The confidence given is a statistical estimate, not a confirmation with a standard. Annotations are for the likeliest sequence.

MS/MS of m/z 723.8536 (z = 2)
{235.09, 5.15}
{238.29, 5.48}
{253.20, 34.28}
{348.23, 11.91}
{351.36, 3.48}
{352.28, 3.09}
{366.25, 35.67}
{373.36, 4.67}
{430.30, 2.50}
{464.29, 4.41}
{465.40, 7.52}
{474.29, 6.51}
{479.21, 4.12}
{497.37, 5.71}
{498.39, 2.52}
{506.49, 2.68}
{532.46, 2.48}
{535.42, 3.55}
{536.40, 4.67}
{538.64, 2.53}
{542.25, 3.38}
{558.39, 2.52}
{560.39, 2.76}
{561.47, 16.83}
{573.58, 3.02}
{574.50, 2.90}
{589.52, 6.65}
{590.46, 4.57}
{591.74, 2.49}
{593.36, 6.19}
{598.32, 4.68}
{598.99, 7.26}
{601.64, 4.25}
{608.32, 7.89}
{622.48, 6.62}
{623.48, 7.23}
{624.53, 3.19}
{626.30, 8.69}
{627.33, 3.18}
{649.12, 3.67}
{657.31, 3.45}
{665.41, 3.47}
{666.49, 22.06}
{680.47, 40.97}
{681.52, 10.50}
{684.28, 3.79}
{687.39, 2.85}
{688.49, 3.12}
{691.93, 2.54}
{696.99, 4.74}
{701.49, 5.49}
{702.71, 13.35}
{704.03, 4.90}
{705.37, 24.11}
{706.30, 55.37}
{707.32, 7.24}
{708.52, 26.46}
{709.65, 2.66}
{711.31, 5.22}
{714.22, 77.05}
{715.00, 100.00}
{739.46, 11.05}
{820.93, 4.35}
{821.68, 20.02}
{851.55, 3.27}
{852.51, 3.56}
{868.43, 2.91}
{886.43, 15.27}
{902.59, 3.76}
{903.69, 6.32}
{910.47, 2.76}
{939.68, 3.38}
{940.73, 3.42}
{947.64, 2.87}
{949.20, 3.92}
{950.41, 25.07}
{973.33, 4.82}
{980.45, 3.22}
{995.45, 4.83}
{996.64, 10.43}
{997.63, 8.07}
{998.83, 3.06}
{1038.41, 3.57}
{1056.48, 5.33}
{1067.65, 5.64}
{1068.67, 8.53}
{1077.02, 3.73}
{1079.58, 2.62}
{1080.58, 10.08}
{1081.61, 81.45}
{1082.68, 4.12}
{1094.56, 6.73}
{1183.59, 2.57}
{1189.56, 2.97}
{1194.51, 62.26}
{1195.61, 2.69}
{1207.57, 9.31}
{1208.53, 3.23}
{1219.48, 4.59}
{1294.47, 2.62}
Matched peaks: 373.36 y3; 474.29 y4; 561.47 y5; 708.52 y6; 821.68 y7; 950.41 y8; 1081.61 y9; 1194.51 y10; 666.49 y11(2+); 253.20 b2; 366.25 b3; 497.37 b4; 626.30 b5; 739.46 b6; 886.43 b7; 235.09 b2-H2O; 348.23 b3-H2O; 479.21 b4-H2O; 608.32 b5-H2O; 868.43 b7-H2O; 1056.48 b9-H2O; 715.00 precursor-H2O(2+); 498.39 b4 M+1; 627.33 b5 M+1; 709.65 y6 M+1; 1082.68 y9 M+1; 1195.61 y10 M+1
Call: DHIMEIFSTYGK(+6) (near certain, 99%)
Modified residues: a heavy SILAC label on K12; Molecular formula: C59[13C]6H97N15O20S; Calculated monoisotopic mass: 1445.6956 Da; Error: -2.1 ppm; Explained intensity: 50%; Cleavages seen: 9 of 11; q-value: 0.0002

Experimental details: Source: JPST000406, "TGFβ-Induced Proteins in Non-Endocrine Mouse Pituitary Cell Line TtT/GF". In terms of species, the sample is from Mus musculus. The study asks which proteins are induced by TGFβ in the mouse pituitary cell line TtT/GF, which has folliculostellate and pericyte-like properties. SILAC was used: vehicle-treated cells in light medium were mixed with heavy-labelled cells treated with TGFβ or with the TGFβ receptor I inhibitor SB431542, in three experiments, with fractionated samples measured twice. Sample conditions: strain: TtT/GF; material: cultured cells; silac mix: vehicle (light) and TGFβ (heavy); fraction: fraction 8. The proteins were cleaved with trypsin. Source instrument: LTQ Orbitrap. Fragment masses are of low resolution, good to about 0.5 m/z.